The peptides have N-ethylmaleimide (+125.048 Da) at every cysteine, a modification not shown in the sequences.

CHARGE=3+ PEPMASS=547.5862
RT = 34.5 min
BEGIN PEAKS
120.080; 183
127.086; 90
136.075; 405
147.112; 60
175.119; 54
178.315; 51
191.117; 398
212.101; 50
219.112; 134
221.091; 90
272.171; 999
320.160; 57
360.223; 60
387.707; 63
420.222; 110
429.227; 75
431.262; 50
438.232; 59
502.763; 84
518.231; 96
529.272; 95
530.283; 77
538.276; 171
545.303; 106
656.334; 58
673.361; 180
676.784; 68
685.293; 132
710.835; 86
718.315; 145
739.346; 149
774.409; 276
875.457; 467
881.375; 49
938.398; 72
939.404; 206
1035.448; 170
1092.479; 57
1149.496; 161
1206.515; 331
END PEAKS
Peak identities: {"y1": 175.119, "y2": 272.171, "y13++": 710.835, "y14++": 739.346, "b2": 221.091, "b13++": 685.293, "b13-NH3++": 676.784, "int(GGP)": 212.101, "Imm-Y": 136.075}
Possible sequences:
- YGGGPGYGERPYDPR [medium, 70%]
Neutral mass: 1639.737 Da

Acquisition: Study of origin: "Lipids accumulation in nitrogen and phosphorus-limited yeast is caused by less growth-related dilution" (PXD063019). Organisms in this study: Yarrowia lipolytica and Rhodotorula toruloides. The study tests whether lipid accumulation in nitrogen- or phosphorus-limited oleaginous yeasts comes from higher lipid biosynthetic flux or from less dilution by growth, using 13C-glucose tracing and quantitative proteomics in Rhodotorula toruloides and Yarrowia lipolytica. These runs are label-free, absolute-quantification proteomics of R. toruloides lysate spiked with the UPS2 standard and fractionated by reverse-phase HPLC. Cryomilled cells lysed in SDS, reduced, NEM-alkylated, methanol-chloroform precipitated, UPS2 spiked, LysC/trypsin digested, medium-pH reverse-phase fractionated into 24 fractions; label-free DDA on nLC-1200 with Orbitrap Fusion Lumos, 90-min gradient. The sample: strain: IFO0880; material: cells; method: label-free data-dependent acquisition, Orbitrap Fusion Lumos. The proteins underwent trypsin digestion. The fragments were produced by HCD.